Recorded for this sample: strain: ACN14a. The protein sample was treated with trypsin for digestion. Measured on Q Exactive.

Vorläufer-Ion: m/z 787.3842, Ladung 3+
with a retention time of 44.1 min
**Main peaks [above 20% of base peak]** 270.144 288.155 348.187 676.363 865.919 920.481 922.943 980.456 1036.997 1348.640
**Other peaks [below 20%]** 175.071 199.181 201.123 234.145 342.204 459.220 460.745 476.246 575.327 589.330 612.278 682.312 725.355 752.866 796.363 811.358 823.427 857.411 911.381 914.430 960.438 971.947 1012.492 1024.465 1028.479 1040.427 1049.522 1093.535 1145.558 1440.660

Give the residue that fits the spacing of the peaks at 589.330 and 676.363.
A gap of 87.033 fits serine (S), residue mass 87.032.

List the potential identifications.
{"SSLLDNPERPSDEPFSLQNSK": "99%"}

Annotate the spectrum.
ion	m/z
y15^2	865.919
b3-H2O	270.144
y17^2	980.456
y16^2	922.943
y18^2	1036.997
b3	288.155
y8	920.481
y6	676.363
y3	348.187
y12	1348.640
y9	1049.522
y8^2	460.745
y4	476.246
y15-NH3^2	857.411
y17-NH3^2	971.947
b2	175.071
y16-NH3^2	914.430
y7	823.427
y18-NH3^2	1028.479
y5	589.330
y2	234.145
y4-NH3	459.220
int PERPSD	682.312
int SL	201.123
y19^2	1093.535
y13^2	752.866
int LLD	342.204
b13	1440.660

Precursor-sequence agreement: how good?
The m/z should be 787.3837 in theory, so the error is +0.7 ppm.